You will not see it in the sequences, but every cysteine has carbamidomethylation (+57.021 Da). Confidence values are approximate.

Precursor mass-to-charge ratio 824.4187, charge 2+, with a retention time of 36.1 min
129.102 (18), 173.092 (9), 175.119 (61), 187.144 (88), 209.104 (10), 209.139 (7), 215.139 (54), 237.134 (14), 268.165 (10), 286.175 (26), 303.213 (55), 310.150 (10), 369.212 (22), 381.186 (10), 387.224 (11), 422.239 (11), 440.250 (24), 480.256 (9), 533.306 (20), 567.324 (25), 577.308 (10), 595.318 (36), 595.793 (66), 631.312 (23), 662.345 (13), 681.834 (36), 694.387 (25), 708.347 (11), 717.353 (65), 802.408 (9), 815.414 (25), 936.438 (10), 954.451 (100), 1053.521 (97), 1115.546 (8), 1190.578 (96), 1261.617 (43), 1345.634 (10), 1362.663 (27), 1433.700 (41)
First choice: TIATAHVEYETEKR
Estimated probability: 99%
Elemental formula: C71H114N20O25
Theoretical neutral mass: 1646.8264 Da
Share of listed intensity explained: 96%
Precursor neutral mass: 1646.823 Da
Order not shown by the fragments: T1-I2, E8-Y9, T11-E12
Marked peaks:
  954.451 y7
  1053.521 y8
  1190.578 y9
  187.144 a2
  595.793 y9²⁺
  717.353 y12²⁺
  175.119 y1
  303.213 y2
  215.139 b2
  1261.617 y10
  1433.700 y12
  595.318 b6
  681.834 y11²⁺
  1362.663 y11
  286.175 b3
  694.387 b7
  815.414 prec-H2O²⁺
  567.324 a6
  440.250 b5-H2O
  631.312 y10²⁺
  369.212 b4-H2O
  533.306 y4
  237.134 int HV
  662.345 y5
  387.224 b4
  708.347 y12-H2O²⁺
  577.308 b6-H2O
  268.165 b3-H2O
  381.186 int ATAH
  1345.634 b12
  936.438 y7-H2O
  310.150 int TAH
  209.104 int AH
  173.092 int AT
  1115.546 b10
  209.139 int HV-CO

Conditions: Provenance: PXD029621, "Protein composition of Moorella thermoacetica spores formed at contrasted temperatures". The biological source of the sample is Moorella thermoacetica ATCC 39073. Conditions of this sample: strain: ATCC 39073; material: spores; treatment: sporulation at 55 °C; medium: meat liver agar; extract: total spore protein extract. Protease used: trypsin. Instrument used: Exactive Plus. Fragmentation used: HCD.